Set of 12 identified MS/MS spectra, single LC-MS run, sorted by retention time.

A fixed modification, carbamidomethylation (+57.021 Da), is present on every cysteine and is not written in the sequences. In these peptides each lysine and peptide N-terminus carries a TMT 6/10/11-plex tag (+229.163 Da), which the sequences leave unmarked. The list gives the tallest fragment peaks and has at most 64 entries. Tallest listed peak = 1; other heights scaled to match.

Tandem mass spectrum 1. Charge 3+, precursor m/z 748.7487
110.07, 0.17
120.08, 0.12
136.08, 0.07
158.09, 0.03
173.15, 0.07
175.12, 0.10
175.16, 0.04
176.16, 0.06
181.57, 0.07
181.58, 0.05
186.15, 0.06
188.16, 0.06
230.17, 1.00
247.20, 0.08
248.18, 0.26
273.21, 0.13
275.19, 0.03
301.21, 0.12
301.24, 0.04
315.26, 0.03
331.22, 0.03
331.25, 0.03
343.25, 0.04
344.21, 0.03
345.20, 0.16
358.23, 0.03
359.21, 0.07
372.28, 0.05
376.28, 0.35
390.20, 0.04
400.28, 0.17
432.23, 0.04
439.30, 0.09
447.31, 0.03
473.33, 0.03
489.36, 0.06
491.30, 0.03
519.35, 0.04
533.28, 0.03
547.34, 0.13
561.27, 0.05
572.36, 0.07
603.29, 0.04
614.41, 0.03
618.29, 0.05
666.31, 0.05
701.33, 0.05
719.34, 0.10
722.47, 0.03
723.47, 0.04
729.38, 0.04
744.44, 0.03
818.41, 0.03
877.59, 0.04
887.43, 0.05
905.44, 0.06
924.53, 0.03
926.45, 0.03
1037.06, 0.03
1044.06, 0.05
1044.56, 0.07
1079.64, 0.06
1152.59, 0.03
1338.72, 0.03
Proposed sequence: DSEGTVSFLSDSGKK
Est. probability: 99%
Backbone bonds with an ion: 10 of 14
Interpreted peaks:
| m/z | ion |
|---|---|
| 376.28 | y1 |
| 877.59 | y4 |
| 439.30 | y4^2 |
| 1079.64 | y6 |
| 345.20 | b1 |
| 432.23 | b2 |
| 561.27 | b3 |
| 618.29 | b4 |
| 719.34 | b5 |
| 818.41 | b6 |
| 905.44 | b7 |
| 701.33 | b5-H2O |
| 887.43 | b7-H2O |
| 533.28 | a3 |
| 120.08 | immonium F |
| 230.17 | tag ion |

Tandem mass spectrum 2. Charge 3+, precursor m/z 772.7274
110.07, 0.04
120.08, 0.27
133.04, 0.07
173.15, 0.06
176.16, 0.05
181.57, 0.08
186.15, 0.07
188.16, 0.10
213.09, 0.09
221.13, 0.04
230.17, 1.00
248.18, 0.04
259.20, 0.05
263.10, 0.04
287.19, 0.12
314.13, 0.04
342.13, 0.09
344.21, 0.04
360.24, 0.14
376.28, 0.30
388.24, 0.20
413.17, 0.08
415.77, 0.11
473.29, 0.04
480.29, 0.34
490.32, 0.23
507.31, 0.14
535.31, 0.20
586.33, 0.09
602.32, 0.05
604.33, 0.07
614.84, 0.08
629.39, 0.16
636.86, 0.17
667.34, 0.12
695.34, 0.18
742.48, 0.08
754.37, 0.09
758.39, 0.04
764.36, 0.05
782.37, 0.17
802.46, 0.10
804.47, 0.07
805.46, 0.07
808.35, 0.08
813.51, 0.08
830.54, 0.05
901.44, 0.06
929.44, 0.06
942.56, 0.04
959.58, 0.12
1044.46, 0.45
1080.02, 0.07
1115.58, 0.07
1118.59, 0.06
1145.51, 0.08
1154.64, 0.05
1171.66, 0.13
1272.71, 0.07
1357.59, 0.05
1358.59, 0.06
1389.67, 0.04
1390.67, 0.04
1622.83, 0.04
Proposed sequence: GTFCSFDTPDEAIRNK
Est. probability: 99%
Backbone bonds with an ion: 12 of 15
Interpreted peaks:
| m/z | ion |
|---|---|
| 376.28 | y1 |
| 490.32 | y2 |
| 830.54 | y5 |
| 415.77 | y5^2 |
| 959.58 | y6 |
| 480.29 | y6^2 |
| 1171.66 | y8 |
| 586.33 | y8^2 |
| 1272.71 | y9 |
| 636.86 | y9^2 |
| 287.19 | b1 |
| 388.24 | b2 |
| 535.31 | b3 |
| 695.34 | b4 |
| 782.37 | b5 |
| 929.44 | b6 |
| 1044.46 | b7 |
| 1145.51 | b8 |
| 1357.59 | b10 |
| 473.29 | y2-NH3 |
| 629.39 | y3-NH3 |
| 742.48 | y4-NH3 |
| 813.51 | y5-NH3 |
| 942.56 | y6-NH3 |
| 1154.64 | y8-NH3 |
| 764.36 | b5-H2O |
| 259.20 | a1 |
| 360.24 | a2 |
| 507.31 | a3 |
| 667.34 | a4 |
| 754.37 | a5 |
| 901.44 | a6 |
| 213.09 | PD internal |
| 263.10 | FD internal |
| 314.13 | DTP internal |
| 342.13 | PDE internal |
| 413.17 | PDEA internal |
| 120.08 | immonium F |
| 133.04 | immonium C(cam) |
| 230.17 | tag ion |
| 1358.59 | b10 M+1 |

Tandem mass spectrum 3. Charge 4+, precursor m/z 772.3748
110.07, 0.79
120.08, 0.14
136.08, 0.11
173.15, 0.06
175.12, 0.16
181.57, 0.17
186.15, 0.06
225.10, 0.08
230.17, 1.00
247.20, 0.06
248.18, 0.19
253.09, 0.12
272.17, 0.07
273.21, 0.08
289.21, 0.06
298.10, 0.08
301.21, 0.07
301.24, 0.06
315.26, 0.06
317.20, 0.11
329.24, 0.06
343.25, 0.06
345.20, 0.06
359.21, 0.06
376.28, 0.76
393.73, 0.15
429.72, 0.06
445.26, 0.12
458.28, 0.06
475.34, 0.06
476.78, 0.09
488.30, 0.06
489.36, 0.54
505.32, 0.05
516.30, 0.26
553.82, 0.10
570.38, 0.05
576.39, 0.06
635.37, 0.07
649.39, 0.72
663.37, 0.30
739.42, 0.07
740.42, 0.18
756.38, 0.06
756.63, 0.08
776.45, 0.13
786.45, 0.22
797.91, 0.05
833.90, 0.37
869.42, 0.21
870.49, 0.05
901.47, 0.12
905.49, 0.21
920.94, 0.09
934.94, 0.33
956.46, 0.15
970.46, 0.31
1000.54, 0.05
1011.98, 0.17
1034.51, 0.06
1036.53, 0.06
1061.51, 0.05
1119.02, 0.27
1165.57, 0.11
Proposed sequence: SQAFIEMETREDAMAM(+15.99)VDHCLK
Est. probability: 98%
Backbone bonds with an ion: 18 of 21
Interpreted peaks:
| m/z | ion |
|---|---|
| 376.28 | y1 |
| 489.36 | y2 |
| 649.39 | y3 |
| 786.45 | y4 |
| 393.73 | y4^2 |
| 901.47 | y5 |
| 1000.54 | y6 |
| 317.20 | b1 |
| 445.26 | b2 |
| 516.30 | b3 |
| 663.37 | b4 |
| 776.45 | b5 |
| 905.49 | b6 |
| 1036.53 | b7 |
| 1165.57 | b8 |
| 833.90 | b12^2 |
| 869.42 | b13^2 |
| 934.94 | b14^2 |
| 970.46 | b15^2 |
| 289.21 | a1 |
| 488.30 | a3 |
| 635.37 | a4 |
| 756.38 | precursor-CH4SO^4 |
| 225.10 | DH-CO internal |
| 253.09 | DH internal |
| 298.10 | HC internal |
| 110.07 | immonium H |
| 120.08 | immonium F |
| 230.17 | tag ion |
| 756.63 | precursor-CH4SO^4 M+1 |

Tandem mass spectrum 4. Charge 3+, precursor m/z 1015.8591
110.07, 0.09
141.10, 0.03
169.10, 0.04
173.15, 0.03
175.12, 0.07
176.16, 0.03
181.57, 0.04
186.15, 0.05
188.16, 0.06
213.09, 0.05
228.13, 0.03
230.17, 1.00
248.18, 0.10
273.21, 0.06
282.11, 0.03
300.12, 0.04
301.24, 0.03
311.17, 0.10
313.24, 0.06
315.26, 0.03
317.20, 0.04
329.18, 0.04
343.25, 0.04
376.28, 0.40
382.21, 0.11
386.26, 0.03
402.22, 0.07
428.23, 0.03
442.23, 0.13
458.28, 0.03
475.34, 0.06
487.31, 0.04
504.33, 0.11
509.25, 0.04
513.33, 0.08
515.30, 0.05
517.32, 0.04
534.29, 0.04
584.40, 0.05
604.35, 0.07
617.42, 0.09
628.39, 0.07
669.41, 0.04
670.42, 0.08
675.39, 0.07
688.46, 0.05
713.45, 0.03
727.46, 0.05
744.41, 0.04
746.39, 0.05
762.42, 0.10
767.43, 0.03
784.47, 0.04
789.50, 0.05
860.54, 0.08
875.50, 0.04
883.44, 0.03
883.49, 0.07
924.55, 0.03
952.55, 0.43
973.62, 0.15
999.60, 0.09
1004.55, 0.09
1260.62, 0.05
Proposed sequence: SSLSASLEPDSLGLGSANSSQDSLHK
Est. probability: 90%
Backbone bonds with an ion: 10 of 25
Interpreted peaks:
| m/z | ion |
|---|---|
| 376.28 | y1 |
| 513.33 | y2 |
| 713.45 | y4 |
| 317.20 | b1 |
| 517.32 | b3 |
| 604.35 | b4 |
| 675.39 | b5 |
| 762.42 | b6 |
| 875.50 | b7 |
| 1004.55 | b8 |
| 744.41 | b6-H2O |
| 228.13 | GLG internal |
| 282.11 | PDS-H2O internal |
| 300.12 | PDS internal |
| 329.18 | LGSA internal |
| 110.07 | immonium H |
| 230.17 | tag ion |

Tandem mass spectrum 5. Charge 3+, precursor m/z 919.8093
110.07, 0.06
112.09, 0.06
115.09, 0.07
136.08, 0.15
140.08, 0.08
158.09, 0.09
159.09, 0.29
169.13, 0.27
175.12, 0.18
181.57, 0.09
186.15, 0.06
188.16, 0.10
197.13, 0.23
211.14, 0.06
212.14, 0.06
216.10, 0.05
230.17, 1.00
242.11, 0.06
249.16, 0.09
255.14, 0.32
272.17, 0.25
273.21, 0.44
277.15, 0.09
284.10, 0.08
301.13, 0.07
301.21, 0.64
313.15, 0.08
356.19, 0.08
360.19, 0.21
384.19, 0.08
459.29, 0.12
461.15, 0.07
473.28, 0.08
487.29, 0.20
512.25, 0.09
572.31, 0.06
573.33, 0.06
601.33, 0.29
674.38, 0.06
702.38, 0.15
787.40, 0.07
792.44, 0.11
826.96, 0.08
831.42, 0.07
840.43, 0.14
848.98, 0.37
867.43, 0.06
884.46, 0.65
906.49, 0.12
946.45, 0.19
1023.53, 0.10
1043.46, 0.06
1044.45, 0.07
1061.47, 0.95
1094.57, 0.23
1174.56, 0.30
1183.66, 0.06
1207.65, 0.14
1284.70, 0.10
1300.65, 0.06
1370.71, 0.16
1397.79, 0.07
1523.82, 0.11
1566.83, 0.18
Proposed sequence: AWNTEDDLPVYLARPGSAAQTPR
Est. probability: 99%
Backbone bonds with an ion: 13 of 22
Interpreted peaks:
| m/z | ion |
|---|---|
| 175.12 | y1 |
| 272.17 | y2 |
| 572.31 | y5 |
| 787.40 | y8 |
| 884.46 | y9 |
| 792.44 | y15^2 |
| 848.98 | y16^2 |
| 906.49 | y17^2 |
| 301.21 | b1 |
| 487.29 | b2 |
| 601.33 | b3 |
| 702.38 | b4 |
| 831.42 | b5 |
| 946.45 | b6 |
| 1061.47 | b7 |
| 1174.56 | b8 |
| 158.09 | y1-NH3 |
| 255.14 | y2-NH3 |
| 356.19 | y3-NH3 |
| 867.43 | y9-NH3 |
| 1023.53 | y10-NH3 |
| 1094.57 | y11-NH3 |
| 1207.65 | y12-NH3 |
| 1370.71 | y13-NH3 |
| 1566.83 | y15-NH3 |
| 1043.46 | b7-H2O |
| 1044.45 | b7-NH3 |
| 273.21 | a1 |
| 459.29 | a2 |
| 573.33 | a3 |
| 674.38 | a4 |
| 169.13 | PV-CO internal |
| 197.13 | PV internal |
| 211.14 | LP internal |
| 216.10 | NT internal |
| 242.11 | PGS internal |
| 249.16 | YL-CO internal |
| 277.15 | YL internal |
| 301.13 | WN internal |
| 313.15 | PGSA internal |
| 360.19 | PVY internal |
| 384.19 | PGSAA internal |
| 461.15 | TEDD internal |
| 473.28 | LPVY internal |
| 512.25 | PGSAAQ internal |
| 112.09 | immonium R-NH3 |
| 136.08 | immonium Y |
| 159.09 | immonium W |
| 230.17 | tag ion |

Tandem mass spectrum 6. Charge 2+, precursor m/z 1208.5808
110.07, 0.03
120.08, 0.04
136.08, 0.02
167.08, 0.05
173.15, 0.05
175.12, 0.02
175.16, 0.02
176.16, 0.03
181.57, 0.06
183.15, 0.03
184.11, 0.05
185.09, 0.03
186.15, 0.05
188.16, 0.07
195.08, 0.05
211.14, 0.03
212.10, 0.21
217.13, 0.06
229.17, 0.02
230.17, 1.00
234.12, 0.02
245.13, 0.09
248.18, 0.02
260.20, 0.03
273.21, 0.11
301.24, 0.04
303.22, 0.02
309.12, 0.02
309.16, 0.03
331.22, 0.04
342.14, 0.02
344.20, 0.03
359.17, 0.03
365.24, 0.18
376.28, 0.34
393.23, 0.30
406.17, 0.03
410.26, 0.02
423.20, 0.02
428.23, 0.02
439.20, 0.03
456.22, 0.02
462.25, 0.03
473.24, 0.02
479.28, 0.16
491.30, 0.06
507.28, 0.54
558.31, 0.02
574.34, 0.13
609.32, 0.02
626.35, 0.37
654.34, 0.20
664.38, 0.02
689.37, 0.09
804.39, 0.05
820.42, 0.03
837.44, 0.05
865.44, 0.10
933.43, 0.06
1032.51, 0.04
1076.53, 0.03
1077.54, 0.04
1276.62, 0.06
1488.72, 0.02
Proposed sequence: YNFPNPNPFVEDDM(+15.99)DK
Est. probability: 90%
Backbone bonds with an ion: 7 of 15
Interpreted peaks:
| m/z | ion |
|---|---|
| 376.28 | y1 |
| 491.30 | y2 |
| 393.23 | b1 |
| 507.28 | b2 |
| 654.34 | b3 |
| 865.44 | b5 |
| 1076.53 | b7 |
| 574.34 | y3-CH4SO |
| 689.37 | y4-CH4SO |
| 804.39 | y5-CH4SO |
| 933.43 | y6-CH4SO |
| 1032.51 | y7-CH4SO |
| 1276.62 | y9-CH4SO |
| 365.24 | a1 |
| 479.28 | a2 |
| 626.35 | a3 |
| 837.44 | a5 |
| 184.11 | PN-CO internal |
| 212.10 | PN internal |
| 217.13 | FP-CO internal |
| 245.13 | FP internal |
| 309.16 | PNP internal |
| 344.20 | PFV internal |
| 359.17 | NFP internal |
| 423.20 | PNPN internal |
| 456.22 | FPNP internal |
| 473.24 | PFVE internal |
| 120.08 | immonium F |
| 136.08 | immonium Y |
| 230.17 | tag ion |
| 1077.54 | b7 M+1 |

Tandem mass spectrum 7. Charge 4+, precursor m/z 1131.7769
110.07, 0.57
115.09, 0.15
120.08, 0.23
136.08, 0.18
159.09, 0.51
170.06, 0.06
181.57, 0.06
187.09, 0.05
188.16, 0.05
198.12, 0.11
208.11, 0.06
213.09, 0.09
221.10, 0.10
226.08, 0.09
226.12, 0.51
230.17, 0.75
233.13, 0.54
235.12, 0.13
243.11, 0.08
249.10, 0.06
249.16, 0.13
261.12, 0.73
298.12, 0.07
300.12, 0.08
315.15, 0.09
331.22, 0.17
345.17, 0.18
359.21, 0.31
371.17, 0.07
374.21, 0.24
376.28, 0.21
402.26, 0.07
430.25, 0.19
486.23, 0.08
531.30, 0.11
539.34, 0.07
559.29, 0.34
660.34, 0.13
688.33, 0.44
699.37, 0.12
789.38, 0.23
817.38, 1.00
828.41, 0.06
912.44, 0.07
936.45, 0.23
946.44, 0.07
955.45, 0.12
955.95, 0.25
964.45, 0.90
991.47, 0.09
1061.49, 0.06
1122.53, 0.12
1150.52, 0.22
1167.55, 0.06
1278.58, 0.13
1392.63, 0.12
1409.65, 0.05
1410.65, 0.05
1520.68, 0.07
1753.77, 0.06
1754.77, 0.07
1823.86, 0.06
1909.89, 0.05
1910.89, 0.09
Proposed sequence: EAEEEFWQNQHPQPYIFPDSPGGTSFERYECYK
Est. probability: 99%
Backbone bonds with an ion: 17 of 32
Interpreted peaks:
| m/z | ion |
|---|---|
| 376.28 | y1 |
| 539.34 | y2 |
| 699.37 | y3 |
| 828.41 | y4 |
| 991.47 | y5 |
| 1909.89 | y14 |
| 955.45 | y14^2 |
| 1061.49 | y16^2 |
| 359.21 | b1 |
| 430.25 | b2 |
| 559.29 | b3 |
| 688.33 | b4 |
| 817.38 | b5 |
| 964.45 | b6 |
| 1150.52 | b7 |
| 1278.58 | b8 |
| 1392.63 | b9 |
| 1520.68 | b10 |
| 946.44 | b6-H2O |
| 331.22 | a1 |
| 402.26 | a2 |
| 531.30 | a3 |
| 660.34 | a4 |
| 789.38 | a5 |
| 936.45 | a6 |
| 1122.53 | a7 |
| 198.12 | PQ-CO internal |
| 213.09 | PD internal |
| 226.12 | PQ internal |
| 233.13 | PY-CO internal |
| 235.12 | HP internal |
| 243.11 | QN internal |
| 261.12 | PY internal |
| 300.12 | PDS internal |
| 315.15 | WQ internal |
| 371.17 | QNQ internal |
| 374.21 | PYI internal |
| 486.23 | PQPY internal |
| 110.07 | immonium H |
| 120.08 | immonium F |
| 136.08 | immonium Y |
| 159.09 | immonium W |
| 230.17 | tag ion |
| 955.95 | y14^2 M+1 |
| 1910.89 | y14 M+1 |

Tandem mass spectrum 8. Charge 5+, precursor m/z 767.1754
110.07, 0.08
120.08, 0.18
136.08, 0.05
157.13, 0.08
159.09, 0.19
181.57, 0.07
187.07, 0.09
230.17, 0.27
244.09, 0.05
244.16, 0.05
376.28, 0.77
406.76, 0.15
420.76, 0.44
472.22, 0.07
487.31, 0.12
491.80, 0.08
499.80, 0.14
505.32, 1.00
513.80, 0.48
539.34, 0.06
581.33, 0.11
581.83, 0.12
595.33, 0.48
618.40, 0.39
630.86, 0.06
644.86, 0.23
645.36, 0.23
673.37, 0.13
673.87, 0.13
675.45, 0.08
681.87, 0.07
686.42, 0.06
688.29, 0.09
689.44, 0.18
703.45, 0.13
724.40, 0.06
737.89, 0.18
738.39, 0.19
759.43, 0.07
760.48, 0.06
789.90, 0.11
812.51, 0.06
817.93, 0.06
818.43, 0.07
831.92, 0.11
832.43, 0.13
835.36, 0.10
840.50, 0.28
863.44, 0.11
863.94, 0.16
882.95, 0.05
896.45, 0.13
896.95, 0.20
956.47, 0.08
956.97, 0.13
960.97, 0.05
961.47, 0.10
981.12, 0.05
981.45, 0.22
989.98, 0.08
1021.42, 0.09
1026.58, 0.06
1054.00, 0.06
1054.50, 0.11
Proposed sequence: RAFVHWYVGEGMEEGEFSEAREDMAALEK
Est. probability: 99%
Backbone bonds with an ion: 19 of 28
Interpreted peaks:
| m/z | ion |
|---|---|
| 376.28 | y1 |
| 505.32 | y2 |
| 618.40 | y3 |
| 689.44 | y4 |
| 760.48 | y5 |
| 681.87 | y10^2 |
| 789.90 | y12^2 |
| 863.44 | y13^2 |
| 956.47 | y15^2 |
| 703.45 | b4 |
| 840.50 | b5 |
| 420.76 | b5^2 |
| 1026.58 | b6 |
| 513.80 | b6^2 |
| 595.33 | b7^2 |
| 644.86 | b8^2 |
| 673.37 | b9^2 |
| 737.89 | b10^2 |
| 831.92 | b12^2 |
| 896.45 | b13^2 |
| 960.97 | b14^2 |
| 1054.00 | b16^2 |
| 981.12 | b23^3 |
| 487.31 | y2-H2O |
| 244.16 | y2-H2O^2 |
| 686.42 | b4-NH3 |
| 675.45 | a4 |
| 812.51 | a5 |
| 187.07 | GE internal |
| 244.09 | GEG internal |
| 472.22 | ARED internal |
| 110.07 | immonium H |
| 120.08 | immonium F |
| 136.08 | immonium Y |
| 159.09 | immonium W |
| 230.17 | tag ion |
| 645.36 | b8^2 M+1 |
| 673.87 | b9^2 M+1 |
| 738.39 | b10^2 M+1 |
| 832.43 | b12^2 M+1 |
| 863.94 | y13^2 M+1 |
| 896.95 | b13^2 M+1 |
| 956.97 | y15^2 M+1 |
| 961.47 | b14^2 M+1 |
| 1054.50 | b16^2 M+1 |

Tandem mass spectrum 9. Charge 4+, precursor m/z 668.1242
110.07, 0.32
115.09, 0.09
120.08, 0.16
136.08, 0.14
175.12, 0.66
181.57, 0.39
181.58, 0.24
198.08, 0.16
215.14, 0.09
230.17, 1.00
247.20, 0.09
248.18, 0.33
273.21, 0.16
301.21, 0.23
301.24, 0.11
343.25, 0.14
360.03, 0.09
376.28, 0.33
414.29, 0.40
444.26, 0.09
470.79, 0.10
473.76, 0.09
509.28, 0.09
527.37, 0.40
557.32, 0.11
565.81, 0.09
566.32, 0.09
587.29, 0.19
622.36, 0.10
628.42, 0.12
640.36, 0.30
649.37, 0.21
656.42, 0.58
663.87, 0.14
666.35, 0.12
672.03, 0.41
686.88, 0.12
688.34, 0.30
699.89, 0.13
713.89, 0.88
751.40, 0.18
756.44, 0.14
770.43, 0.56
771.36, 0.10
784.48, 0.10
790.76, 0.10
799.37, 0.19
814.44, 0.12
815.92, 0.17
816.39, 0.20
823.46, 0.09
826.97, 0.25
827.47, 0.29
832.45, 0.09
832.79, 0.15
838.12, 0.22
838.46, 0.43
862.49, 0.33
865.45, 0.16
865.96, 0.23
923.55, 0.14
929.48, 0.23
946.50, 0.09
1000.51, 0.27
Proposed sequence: ALLEQRVEEELLALQTGRSER
Est. probability: 99%
Backbone bonds with an ion: 14 of 20
Interpreted peaks:
| m/z | ion |
|---|---|
| 175.12 | y1 |
| 946.50 | y8 |
| 473.76 | y8^2 |
| 509.28 | y9^2 |
| 565.81 | y10^2 |
| 622.36 | y11^2 |
| 686.88 | y12^2 |
| 751.40 | y13^2 |
| 815.92 | y14^2 |
| 865.45 | y15^2 |
| 672.03 | y17^3 |
| 301.21 | b1 |
| 414.29 | b2 |
| 527.37 | b3 |
| 656.42 | b4 |
| 784.48 | b5 |
| 470.79 | b6^2 |
| 649.37 | b9^2 |
| 713.89 | b10^2 |
| 770.43 | b11^2 |
| 826.97 | b12^2 |
| 862.49 | b13^2 |
| 832.45 | b20^3 |
| 587.29 | y5-NH3 |
| 688.34 | y6-NH3 |
| 816.39 | y7-NH3 |
| 929.48 | y8-NH3 |
| 1000.51 | y9-NH3 |
| 923.55 | b6-NH3 |
| 640.36 | b9-H2O^2 |
| 273.21 | a1 |
| 628.42 | a4 |
| 663.87 | precursor-NH3^4 |
| 230.17 | tag ion |
| 566.32 | y10^2 M+1 |
| 827.47 | b12^2 M+1 |
| 832.79 | b20^3 M+1 |
| 865.96 | y15^2 M+1 |

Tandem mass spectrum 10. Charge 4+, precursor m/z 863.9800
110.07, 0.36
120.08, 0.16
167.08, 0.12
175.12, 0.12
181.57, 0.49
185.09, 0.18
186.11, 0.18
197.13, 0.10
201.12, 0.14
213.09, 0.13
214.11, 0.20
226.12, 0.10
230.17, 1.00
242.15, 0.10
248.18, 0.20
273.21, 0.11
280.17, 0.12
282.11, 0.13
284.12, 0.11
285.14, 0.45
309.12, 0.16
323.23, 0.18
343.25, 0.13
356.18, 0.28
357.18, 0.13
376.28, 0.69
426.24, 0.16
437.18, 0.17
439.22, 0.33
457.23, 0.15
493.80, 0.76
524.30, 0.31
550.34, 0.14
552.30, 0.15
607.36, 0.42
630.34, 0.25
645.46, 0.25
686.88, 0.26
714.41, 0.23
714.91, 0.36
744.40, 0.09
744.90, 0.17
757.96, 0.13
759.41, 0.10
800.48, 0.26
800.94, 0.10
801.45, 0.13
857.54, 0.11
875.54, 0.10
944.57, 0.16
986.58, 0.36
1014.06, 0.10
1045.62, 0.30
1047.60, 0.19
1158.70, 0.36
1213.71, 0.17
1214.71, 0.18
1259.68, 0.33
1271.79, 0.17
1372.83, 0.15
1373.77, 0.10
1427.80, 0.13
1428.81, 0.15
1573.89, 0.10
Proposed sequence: LRSVSVDLNVDPSLQIDIPDALSERDK
Est. probability: 90%
Backbone bonds with an ion: 11 of 26
Interpreted peaks:
| m/z | ion |
|---|---|
| 376.28 | y1 |
| 1047.60 | y7 |
| 524.30 | y7^2 |
| 1259.68 | y9 |
| 630.34 | y9^2 |
| 686.88 | y10^2 |
| 744.40 | y11^2 |
| 800.94 | y12^2 |
| 343.25 | b1 |
| 986.58 | b7 |
| 493.80 | b7^2 |
| 550.34 | b8^2 |
| 1213.71 | b9 |
| 607.36 | b9^2 |
| 1427.80 | b11 |
| 714.41 | b11^2 |
| 284.12 | PDA internal |
| 357.18 | QID internal |
| 426.24 | PSLQ internal |
| 230.17 | tag ion |
| 714.91 | b11^2 M+1 |
| 744.90 | y11^2 M+1 |
| 801.45 | y12^2 M+1 |
| 1214.71 | b9 M+1 |
| 1428.81 | b11 M+1 |

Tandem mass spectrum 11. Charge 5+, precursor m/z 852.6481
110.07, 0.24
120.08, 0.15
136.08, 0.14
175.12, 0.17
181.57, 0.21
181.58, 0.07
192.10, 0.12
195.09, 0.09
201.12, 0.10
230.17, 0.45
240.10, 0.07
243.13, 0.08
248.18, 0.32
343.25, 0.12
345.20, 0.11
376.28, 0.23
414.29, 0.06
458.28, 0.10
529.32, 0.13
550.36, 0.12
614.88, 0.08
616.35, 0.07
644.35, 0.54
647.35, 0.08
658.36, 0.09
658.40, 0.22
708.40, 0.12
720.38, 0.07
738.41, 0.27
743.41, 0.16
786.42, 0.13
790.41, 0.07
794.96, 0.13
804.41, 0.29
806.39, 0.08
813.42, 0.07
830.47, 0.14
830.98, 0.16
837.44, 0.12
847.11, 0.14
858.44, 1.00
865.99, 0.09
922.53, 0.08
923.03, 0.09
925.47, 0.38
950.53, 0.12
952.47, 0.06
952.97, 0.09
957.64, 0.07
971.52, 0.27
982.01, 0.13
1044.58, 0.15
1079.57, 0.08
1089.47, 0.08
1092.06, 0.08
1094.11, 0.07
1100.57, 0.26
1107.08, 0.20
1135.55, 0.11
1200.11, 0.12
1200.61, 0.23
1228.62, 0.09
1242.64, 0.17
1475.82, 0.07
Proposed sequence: LADDVDLEQVANETHGHVGADLAALCSEAALQAIRK
Est. probability: 99%
Backbone bonds with an ion: 19 of 35
Interpreted peaks:
| m/z | ion |
|---|---|
| 376.28 | y1 |
| 957.64 | y6 |
| 550.36 | y8^2 |
| 614.88 | y9^2 |
| 658.40 | y10^2 |
| 1475.82 | y11 |
| 738.41 | y11^2 |
| 794.96 | y12^2 |
| 830.47 | y13^2 |
| 865.99 | y14^2 |
| 922.53 | y15^2 |
| 343.25 | b1 |
| 414.29 | b2 |
| 529.32 | b3 |
| 644.35 | b4 |
| 743.41 | b5 |
| 858.44 | b6 |
| 971.52 | b7 |
| 1100.57 | b8 |
| 1228.62 | b9 |
| 195.09 | HG internal |
| 243.13 | LE internal |
| 110.07 | immonium H |
| 230.17 | tag ion |
| 830.98 | y13^2 M+1 |
| 923.03 | y15^2 M+1 |
Probable co-eluting peptide: DITGLREATEYEIELYGISR [z=3] - y1 175.12, b2 458.28, b4 616.35, y6 708.40, y7 837.44, y8 950.53, y9 1079.57, y10 1242.64

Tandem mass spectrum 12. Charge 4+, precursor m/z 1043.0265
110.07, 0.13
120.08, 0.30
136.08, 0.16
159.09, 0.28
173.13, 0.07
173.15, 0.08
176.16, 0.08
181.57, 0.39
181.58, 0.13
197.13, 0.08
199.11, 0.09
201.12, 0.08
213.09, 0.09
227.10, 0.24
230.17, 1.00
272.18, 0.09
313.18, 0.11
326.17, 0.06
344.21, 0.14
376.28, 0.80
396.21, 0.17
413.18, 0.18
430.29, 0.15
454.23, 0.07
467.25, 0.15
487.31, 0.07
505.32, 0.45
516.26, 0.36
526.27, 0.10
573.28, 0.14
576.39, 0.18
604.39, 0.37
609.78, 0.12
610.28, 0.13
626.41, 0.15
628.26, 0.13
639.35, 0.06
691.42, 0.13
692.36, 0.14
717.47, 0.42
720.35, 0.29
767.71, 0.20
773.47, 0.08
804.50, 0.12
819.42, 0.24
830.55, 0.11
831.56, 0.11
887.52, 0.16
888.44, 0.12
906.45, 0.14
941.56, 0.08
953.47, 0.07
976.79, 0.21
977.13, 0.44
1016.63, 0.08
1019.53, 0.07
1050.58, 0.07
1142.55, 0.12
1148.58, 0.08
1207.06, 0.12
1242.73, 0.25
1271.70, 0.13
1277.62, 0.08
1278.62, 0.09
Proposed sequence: NGDGFVSLEEFLGDYRRDPTANEDPEWILVEK
Est. probability: 99%
Backbone bonds with an ion: 16 of 31
Interpreted peaks:
| m/z | ion |
|---|---|
| 376.28 | y1 |
| 505.32 | y2 |
| 604.39 | y3 |
| 717.47 | y4 |
| 830.55 | y5 |
| 1016.63 | y6 |
| 1242.73 | y8 |
| 344.21 | b1 |
| 516.26 | b3 |
| 573.28 | b4 |
| 720.35 | b5 |
| 819.42 | b6 |
| 906.45 | b7 |
| 1019.53 | b8 |
| 1148.58 | b9 |
| 1277.62 | b10 |
| 487.31 | y2-H2O |
| 888.44 | b7-H2O |
| 692.36 | a5 |
| 173.13 | SL-CO internal |
| 199.11 | PT internal |
| 201.12 | SL internal |
| 213.09 | DP internal |
| 227.10 | PE internal |
| 413.18 | PEW internal |
| 526.27 | PEWI internal |
| 628.26 | PTANED internal |
| 639.35 | PEWIL internal |
| 120.08 | immonium F |
| 136.08 | immonium Y |
| 159.09 | immonium W |
| 230.17 | tag ion |
| 831.56 | y5 M+1 |
| 1278.62 | b10 M+1 |

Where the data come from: Organism(s): Mus musculus. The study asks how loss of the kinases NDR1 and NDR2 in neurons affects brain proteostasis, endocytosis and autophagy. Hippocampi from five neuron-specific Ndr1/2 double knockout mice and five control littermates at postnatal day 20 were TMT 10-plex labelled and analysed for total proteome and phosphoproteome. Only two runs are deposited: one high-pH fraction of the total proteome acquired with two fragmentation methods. Recorded for this sample: strain: C57BL/6J background; material: hippocampus; time: postnatal day 20; extract: total proteome (phospho-enrichment flow-through), high-pH reversed-phase fraction; tmt mix: 5 control and 5 Ndr1/2 double knockout hippocampi; fraction: high-pH fraction 4. The proteins were cleaved with trypsin. Fragment spectra were generated by HCD and measured on Orbitrap Eclipse.